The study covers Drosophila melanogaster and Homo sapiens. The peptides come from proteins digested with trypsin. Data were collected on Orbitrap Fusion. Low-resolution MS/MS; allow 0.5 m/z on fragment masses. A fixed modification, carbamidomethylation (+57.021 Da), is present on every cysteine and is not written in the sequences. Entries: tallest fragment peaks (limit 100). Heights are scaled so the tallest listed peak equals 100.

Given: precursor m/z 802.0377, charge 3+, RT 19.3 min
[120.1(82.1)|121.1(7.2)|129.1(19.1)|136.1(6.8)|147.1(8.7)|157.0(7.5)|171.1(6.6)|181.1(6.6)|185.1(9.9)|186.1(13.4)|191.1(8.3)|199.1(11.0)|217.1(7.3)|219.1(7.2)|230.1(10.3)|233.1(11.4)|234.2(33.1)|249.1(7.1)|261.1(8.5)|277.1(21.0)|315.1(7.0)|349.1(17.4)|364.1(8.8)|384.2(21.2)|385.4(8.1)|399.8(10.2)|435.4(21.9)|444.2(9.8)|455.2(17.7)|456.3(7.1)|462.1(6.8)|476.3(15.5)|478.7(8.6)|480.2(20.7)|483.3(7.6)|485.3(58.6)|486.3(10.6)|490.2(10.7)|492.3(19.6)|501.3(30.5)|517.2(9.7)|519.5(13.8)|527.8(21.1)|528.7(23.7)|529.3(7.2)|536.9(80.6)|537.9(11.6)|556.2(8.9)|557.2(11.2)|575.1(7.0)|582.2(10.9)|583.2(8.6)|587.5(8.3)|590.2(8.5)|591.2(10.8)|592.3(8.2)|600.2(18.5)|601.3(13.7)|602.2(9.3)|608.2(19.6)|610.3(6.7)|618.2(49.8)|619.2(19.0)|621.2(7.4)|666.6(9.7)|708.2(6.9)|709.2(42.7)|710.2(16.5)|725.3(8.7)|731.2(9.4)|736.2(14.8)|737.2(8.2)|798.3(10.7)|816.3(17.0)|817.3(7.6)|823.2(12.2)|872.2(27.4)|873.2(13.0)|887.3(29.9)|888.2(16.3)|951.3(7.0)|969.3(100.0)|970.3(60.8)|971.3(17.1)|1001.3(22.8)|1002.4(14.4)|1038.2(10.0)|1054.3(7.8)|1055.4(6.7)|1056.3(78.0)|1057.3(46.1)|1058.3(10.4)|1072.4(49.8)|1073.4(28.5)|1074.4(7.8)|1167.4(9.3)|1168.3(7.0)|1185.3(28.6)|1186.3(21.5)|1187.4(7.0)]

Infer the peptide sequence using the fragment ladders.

The 3+ precursor at m/z 802.0377 corresponds to a neutral mass of 2403.091 Da.

y ladder from the C-terminus, baseline water + proton = 19.018:
y1 147.1: +128.1 = K/Q
y2 234.2: +87.1 = S
y4 480.2: +246.0 = a gap consistent with D + M, or F + V, or M(+15.99) + V
y5 608.2: +128.0 = K/Q
y6 709.2: +101.0 = T
y7 872.2: +163.0 = Y
y8 969.3: +97.1 = P
y9 1056.3: +87.0 = S
y10 1185.3: +129.0 = E
From: last y ion; to: whole peptide (MH+); difference: 1218.8 = a gap (residues unknown)

b ladder as read from the N-terminus, with a proton (1.007) as the base:
b? 315.1: +314.1 = a gap consistent with K/Q + W
b? 517.2: +202.1 = a gap consistent with A + M, or D + S, or T + T
b? 618.2: +101.0 = T
b? 816.3: +198.1 = a gap consistent with P + T, or V + V
b? 887.3: +71.0 = A
b? 1001.3: +114.0 = N
b? 1072.4: +71.1 = A

Given the precursor mass, the b ion at 1072.4 and the y ion at 1185.3 break bonds that are 147.4 apart: F

These singly charged ions give only part of the sequence: <314.1><202.1>T<198.1>ANAFESPYT(K/Q)<246.0>S(K/Q).

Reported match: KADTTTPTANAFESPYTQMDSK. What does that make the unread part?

Gap 314.1 -> KAD (314.159)
Gap 202.1 -> TT (202.095)
Gap 198.1 -> PT (198.100)
Gap 246.0 -> MD (246.067)
The peptide's calculated mass is 2403.090 Da.

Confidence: very strong, 99%
Marked peaks: y(8) 969.3, imm. F 120.1, b(11)^2+ 536.9, y(9) 1056.3, y(8) isotope 970.3, y(8)^2+ 485.3, b(6) 618.2, b(11) 1072.4, y(9) isotope 1057.3, y(6) 709.2, y(2) 234.2, b(10)^2+ 501.3, b(9) 887.3, y(10) 1185.3, b(11) isotope 1073.4, y(7) 872.2, b(10) 1001.3, y(10) isotope 1186.3, y(4) 480.2, y(5) 608.2, b(6) isotope 619.2, b(6)-18 600.2, b(8) 816.3, y(6) isotope 710.2, b(9) isotope 888.2, b(10) isotope 1002.4, y(7) isotope 873.2, b(9)^2+ 444.2, y(11)^2+ 666.6, b(5) 517.2, y(10)-18 1167.4, y(1) 147.1, y(5)-18 or a(6) 590.2, b(11)-18 1054.3, b(8) isotope 817.3, b(3) 315.1, y(8)-18 951.3, imm. Y 136.1, y(4)-18 462.1, b(12)^2+ 610.3